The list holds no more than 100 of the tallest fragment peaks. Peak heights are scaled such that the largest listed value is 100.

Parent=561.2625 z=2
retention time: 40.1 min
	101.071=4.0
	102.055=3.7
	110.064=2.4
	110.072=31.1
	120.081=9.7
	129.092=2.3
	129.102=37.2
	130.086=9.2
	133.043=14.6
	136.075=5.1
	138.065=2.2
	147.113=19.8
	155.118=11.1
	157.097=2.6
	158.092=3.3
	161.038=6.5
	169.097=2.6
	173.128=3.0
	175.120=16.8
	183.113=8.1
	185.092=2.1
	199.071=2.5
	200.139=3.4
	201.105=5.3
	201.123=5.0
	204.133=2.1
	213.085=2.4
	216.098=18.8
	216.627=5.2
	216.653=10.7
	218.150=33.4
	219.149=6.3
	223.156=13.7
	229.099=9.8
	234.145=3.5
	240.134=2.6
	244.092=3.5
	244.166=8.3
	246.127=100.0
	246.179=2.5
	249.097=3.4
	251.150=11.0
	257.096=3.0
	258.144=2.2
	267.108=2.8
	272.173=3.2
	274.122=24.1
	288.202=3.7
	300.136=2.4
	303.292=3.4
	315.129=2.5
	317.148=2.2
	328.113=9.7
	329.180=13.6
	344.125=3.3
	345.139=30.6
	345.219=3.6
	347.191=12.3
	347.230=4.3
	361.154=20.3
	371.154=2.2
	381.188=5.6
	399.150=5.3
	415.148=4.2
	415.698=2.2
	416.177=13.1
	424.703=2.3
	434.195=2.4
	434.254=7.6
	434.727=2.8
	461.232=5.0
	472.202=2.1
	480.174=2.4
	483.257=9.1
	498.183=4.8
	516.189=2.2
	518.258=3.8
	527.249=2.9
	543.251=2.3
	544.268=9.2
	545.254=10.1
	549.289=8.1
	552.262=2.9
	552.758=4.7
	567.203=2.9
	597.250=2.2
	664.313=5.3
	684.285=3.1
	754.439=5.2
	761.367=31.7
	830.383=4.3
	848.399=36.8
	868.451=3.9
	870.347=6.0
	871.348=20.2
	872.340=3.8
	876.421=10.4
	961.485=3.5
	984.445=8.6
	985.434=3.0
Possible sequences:
* C(+57.02)LSPDDSTVK: 99%
Intensity explained: 40%; Bond coverage: 8 of 9; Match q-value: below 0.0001; Taxon: Homo sapiens; Observed mass: 1120.510 Da
Fragment matches: 246.127 -> a2, 129.102 -> y1-H2O, 848.399 -> y8, 761.367 -> y7, 274.122 -> b2, 361.154 -> b3, 147.113 -> y1, 133.043 -> a1, 328.113 -> internal-PDD, 130.086 -> y1-NH3, 549.289 -> y5, 381.188 -> y7 2+, 664.313 -> y6, 347.230 -> y3, 830.383 -> y8-H2O, 415.148 -> internal-SPDD, 961.485 -> y9, 246.179 -> y2, 424.703 -> y8 2+, 415.698 -> y8-H2O 2+

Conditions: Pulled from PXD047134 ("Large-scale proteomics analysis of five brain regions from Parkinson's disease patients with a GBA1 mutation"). Sample from Homo sapiens. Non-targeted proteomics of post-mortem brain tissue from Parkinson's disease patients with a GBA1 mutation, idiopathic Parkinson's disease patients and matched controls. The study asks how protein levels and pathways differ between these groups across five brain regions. Experimental condition: material: brain tissue; clinical group: control. Proteolysis: trypsin. Acquisition: HCD on Q Exactive HF.